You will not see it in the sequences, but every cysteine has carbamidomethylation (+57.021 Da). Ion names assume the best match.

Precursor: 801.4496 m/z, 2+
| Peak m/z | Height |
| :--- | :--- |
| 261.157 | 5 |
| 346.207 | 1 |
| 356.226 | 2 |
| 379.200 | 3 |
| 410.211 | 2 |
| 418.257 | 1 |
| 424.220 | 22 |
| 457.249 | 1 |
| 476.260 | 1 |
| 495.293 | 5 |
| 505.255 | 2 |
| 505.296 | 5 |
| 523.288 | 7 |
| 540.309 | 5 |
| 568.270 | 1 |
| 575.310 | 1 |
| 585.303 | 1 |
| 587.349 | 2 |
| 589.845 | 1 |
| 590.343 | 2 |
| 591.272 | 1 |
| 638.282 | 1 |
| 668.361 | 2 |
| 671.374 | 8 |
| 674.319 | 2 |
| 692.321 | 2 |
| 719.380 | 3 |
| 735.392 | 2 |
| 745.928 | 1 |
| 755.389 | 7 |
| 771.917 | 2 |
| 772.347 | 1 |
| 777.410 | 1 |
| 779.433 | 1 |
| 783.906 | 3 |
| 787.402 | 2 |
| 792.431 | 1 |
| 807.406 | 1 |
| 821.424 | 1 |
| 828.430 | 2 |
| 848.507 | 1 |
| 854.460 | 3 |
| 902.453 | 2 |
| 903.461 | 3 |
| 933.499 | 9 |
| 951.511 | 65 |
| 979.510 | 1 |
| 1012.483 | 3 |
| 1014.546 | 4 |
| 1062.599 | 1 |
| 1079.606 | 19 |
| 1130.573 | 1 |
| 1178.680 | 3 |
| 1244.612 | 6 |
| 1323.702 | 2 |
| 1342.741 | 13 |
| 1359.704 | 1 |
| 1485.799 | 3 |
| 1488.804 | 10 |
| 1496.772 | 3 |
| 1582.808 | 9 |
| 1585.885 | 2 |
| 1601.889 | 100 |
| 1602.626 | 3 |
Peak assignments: 505.296 [y5], 668.361 [y6], 755.389 [y7], 854.460 [y8], 951.511 [y9], 476.260 [y9++], 1079.606 [y10], 540.309 [y10++], 1178.680 [y11], 589.845 [y11++], 671.374 [y12++], 1488.804 [y13], 261.157 [b2], 424.220 [b3], 523.288 [b4], 933.499 [y9-H2O], 719.380 [b13-H2O++], 495.293 [a4], 792.431 [precursor-H2O++], 1601.889 [precursor], 591.272 [PVSYSG internal]
Top candidate: LFYVKPVSYSGTLK - 99%
Calculated monoisotopic mass: 1600.8865 Da
Mass error: -1.1 ppm
Precursor neutral mass: 1600.885 Da
Order not shown by the fragments: S10-K14
Likely co-fragmented peptide: NKLNDLEDALQQAK [z=2] - 346.207 [y3], 356.226 [b3], 587.349 [y5], 902.453 [y8], 1244.612 [y11]

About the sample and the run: The proteins had been digested by trypsin. Data acquired on timsTOF Pro.